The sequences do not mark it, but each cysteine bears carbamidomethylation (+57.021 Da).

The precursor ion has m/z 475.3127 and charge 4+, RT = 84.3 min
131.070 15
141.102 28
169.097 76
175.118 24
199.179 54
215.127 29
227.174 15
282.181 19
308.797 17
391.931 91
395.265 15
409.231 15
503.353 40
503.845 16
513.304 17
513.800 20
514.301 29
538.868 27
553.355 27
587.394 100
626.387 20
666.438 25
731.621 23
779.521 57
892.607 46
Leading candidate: QLLISAVPAILILHLKR
Reliability: almost certain, 99%
Modifications: none
Molecular formula: C90H160N24O20
Theoretical neutral mass: 1897.2241 Da
Error: -1.3 ppm
Matched intensity: 79%
Protein: Ubiquitin carboxyl-terminal hydrolase 45 (Usp45, Q8K387)
Position in protein: 671-687
Species: Mus musculus
Observed mass: 1897.222 Da
Residues whose order the peaks leave open: Q1-A6, H14-K16
What each peak is: 141.102 internal-PA-CO, 169.097 internal-PA, 175.118 y1, 199.179 internal-LL-CO, 227.174 internal-LL, 282.181 internal-PAI, 391.931 y10³⁺, 395.265 internal-PAIL, 503.353 y8²⁺, 538.868 y9²⁺, 553.355 y4, 587.394 y10²⁺, 626.387 b6, 666.438 y5, 779.521 y6, 892.607 y7

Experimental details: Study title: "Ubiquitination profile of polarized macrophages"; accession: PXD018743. The sample under study is from Mus musculus. Recorded for this sample: material: macrophages; treatment: lipopolysaccharide; extract: K-ε-GG ubiquitin remnant peptide enrichment. Proteins were proteolysed with trypsin. The mass spectrometer used was Q Exactive, with HCD as the fragmentation method.